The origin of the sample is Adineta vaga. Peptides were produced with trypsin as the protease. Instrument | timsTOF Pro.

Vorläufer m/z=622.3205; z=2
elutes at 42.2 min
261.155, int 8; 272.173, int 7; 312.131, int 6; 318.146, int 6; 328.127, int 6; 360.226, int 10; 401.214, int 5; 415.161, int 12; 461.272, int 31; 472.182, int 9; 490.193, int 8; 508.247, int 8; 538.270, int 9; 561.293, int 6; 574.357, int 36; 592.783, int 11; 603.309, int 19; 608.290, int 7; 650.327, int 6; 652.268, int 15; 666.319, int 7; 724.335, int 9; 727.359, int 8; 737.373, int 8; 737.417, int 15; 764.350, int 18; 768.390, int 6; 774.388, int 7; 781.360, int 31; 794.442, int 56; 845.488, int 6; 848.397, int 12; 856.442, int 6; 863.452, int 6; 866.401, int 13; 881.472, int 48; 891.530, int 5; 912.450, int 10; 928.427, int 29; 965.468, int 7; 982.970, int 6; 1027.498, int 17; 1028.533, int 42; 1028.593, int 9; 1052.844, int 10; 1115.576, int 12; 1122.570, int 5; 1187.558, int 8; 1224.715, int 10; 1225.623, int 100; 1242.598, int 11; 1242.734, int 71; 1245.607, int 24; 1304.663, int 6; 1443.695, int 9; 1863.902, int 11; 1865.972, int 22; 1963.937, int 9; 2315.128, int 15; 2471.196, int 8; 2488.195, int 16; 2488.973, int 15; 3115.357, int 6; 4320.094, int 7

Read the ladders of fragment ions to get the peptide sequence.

Precursor record: m/z 622.3205 | charge 2+ | neutral mass 1242.626 Da.

Here is the y series, read from the C-terminus and starting from water plus a proton (19.018):
y2 261.155: +242.137 = maybe E + L/I, or K + N; order not shown
y3 360.226: +99.071 = V
y4 461.272: +101.046 = T
y5 574.357: +113.085 = L/I
y6 737.417: +163.060 = Y
y7 794.442: +57.025 = G
y8 881.472: +87.030 = S
y9 1028.533: +147.061 = F
y10 1115.576: +87.043 = S
The last y ion falls 128.06 short of MH+, which corresponds to Q

From these steps alone: QSFSGYLTV<gap 242.137>. L is written for L/I.

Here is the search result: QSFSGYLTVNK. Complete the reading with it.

242.137 Da is NK, whose residues add up to 242.138.
The peptide's calculated mass is 1242.624 Da.

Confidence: very high, 99%
Fragment matches:
261.155 → y2
360.226 → y3
461.272 → y4
574.357 → y5
737.417 → y6
794.442 → y7
881.472 → y8
1028.533 → y9
1115.576 → y10
863.452 → y8-H2O
490.193 → b5-NH3
652.268 → b6-H2O
866.401 → b8-H2O
965.468 → b9-H2O